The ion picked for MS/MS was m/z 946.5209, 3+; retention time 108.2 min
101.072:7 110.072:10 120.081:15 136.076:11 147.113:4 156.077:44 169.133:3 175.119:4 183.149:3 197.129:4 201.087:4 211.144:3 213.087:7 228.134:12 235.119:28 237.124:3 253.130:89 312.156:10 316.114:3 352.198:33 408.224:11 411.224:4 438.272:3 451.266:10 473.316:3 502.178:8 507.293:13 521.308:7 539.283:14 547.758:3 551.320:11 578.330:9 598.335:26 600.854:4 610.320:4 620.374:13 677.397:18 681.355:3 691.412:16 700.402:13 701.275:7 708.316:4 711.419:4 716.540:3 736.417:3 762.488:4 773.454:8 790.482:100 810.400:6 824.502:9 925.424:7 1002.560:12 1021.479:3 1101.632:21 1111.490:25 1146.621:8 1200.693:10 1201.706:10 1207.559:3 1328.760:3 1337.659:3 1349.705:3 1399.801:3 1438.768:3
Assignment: LPPNVVAVPDVVQAAEDADILIFVVPH - 0.99
Modifications: none
Precursor mass error: +1.2 ppm
Share of listed intensity explained: 79%
Precursor neutral mass: 2836.541 Da
Ions assigned: 790.482 = b8 | 253.130 = y2 | 156.077 = y1 | 352.198 = y3 | 235.119 = y2-H2O | 598.335 = y5 | 1101.632 = b11 | 691.412 = b7 | 120.081 = imm. F | 539.283 = internal PDVVQ | 507.293 = internal PPNVV | 620.374 = b6 | 1002.560 = b10 | 228.134 = internal VQ | 408.224 = internal PPNV | 1201.706 = b12 isotope | 312.156 = internal VPD | 1200.693 = b12 | 110.072 = imm. H | 451.266 = y4 | 824.502 = y7 | 578.330 = internal PPNVVA | 773.454 = b8-NH3 | 521.308 = b5 | 101.072 = imm. Q | 213.087 = internal PD | 411.224 = internal VPDV | 610.320 = internal PDVVQA | 197.129 = internal VP | 711.419 = y6 | 762.488 = a8 | 201.087 = internal AE | 183.149 = a2 | 169.133 = internal VP-CO | 473.316 = internal LIFV | 1438.768 = y13 | 211.144 = b2 | 316.114 = internal AED | 1399.801 = b14 | 1349.705 = y12-H2O | 1328.760 = b13

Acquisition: The sample was taken from Homo sapiens. Sample details: material: kidney tissue; method: LC-MS/MS, Q Exactive HF. Method used for fragmentation: HCD.